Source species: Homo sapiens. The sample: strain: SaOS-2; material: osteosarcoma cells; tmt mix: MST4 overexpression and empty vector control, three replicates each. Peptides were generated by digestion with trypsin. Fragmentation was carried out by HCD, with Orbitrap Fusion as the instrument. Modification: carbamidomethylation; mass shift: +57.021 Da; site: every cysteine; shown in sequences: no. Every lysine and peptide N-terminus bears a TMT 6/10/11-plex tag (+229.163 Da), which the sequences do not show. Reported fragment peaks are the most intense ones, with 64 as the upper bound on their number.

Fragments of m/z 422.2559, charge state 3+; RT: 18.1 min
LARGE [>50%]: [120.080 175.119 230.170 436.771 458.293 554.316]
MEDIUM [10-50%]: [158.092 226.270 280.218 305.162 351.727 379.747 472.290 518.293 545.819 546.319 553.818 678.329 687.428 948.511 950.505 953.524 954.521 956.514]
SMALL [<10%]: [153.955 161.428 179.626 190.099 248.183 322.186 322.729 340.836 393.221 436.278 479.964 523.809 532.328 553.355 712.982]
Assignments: y1+ +R 175.12, y2+ +F 322.19, y3+ +A 393.22, y6+ +GNN 678.33, b2++ +KG 322.73, b3++ +N 379.75, b4++ +N 436.77, b5++ +A 472.29, b6++ +F 545.82, y1-NH3+ 158.09, y2-NH3+ 305.16, immonium F 120.08, whole tag 230.17, b6++ isotope 546.32
Best hit: KGNNAFR (prob. 99%)
Mods: only the fixed ones | Molecular formula: C50[13C]8H95N15[15N]2O14 | Calculated monoisotopic mass: 1263.7453 Da | Mass error: +0.4 ppm | Backbone bonds with an ion: 6 of 6 | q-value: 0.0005 | Protein: Interferon regulatory factor 2 (IRF2, P14316)